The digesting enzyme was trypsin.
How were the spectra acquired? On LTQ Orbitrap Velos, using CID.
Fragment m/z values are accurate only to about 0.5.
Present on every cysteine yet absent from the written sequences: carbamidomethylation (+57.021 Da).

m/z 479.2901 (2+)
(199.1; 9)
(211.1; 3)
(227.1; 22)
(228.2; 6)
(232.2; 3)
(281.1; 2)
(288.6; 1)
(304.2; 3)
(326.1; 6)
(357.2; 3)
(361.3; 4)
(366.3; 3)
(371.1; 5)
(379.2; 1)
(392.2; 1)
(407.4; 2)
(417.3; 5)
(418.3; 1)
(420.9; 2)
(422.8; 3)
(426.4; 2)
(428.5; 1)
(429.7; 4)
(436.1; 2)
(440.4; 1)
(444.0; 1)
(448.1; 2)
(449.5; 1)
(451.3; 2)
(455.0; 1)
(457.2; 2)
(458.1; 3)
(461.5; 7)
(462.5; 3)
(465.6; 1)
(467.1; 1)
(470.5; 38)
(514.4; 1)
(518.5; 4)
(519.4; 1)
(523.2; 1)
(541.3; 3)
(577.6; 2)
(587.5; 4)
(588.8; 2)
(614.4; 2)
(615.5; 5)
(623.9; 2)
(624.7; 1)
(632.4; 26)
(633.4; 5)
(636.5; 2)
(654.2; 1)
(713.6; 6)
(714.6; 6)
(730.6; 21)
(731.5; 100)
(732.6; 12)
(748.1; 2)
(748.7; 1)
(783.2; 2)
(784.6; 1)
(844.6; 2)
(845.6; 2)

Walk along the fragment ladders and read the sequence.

The precursor sits at m/z 479.2901 with charge 2+, so the neutral mass is 956.566 Da.

y series, C-terminal end first, starting from the mass of water plus a proton (19.018):
y2 304.2: +285.2 = a gap that could be E + R, or V + W
y3 417.3: +113.1 = L/I
y4 518.5: +101.2 = T
y5 632.4: +113.9 = N
y6 731.5: +99.1 = V
y7 844.6: +113.1 = L/I
How far from the last y ion to MH+? 113.0 = L/I

For the b series, read from the N-terminus and start from a proton (1.007):
b2 227.1: +226.1 = a gap that could be E + P, or L/I + L/I
b3 326.1: +99.0 = V
b5 541.3: +215.2 = a gap that could be K/Q + S, or N + T
Subtract the last b ion from the whole peptide (MH+, less water): 398.3 = an unassigned stretch

The steps fix LLVNTL[285.2 Da], where a mass stands for residues that they leave open. L = Leu or Ile.

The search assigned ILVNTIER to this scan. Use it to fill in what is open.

ER weighs 285.144, for the gap of 285.2.
Whole peptide: calculated 956.565 Da, measured 956.566.

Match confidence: confident
Assigned peaks: 199.1 a2, 227.1 b2, 304.2 y2, 326.1 b3, 366.3 y6^2+, 417.3 y3, 418.3 y3 isotope, 470.5 precursor-H2O^2+, 518.5 y4, 519.4 y4 isotope, 541.3 b5, 632.4 y5, 633.4 y5 isotope, 713.6 y6-H2O, 731.5 y6, 732.6 y6 isotope, 844.6 y7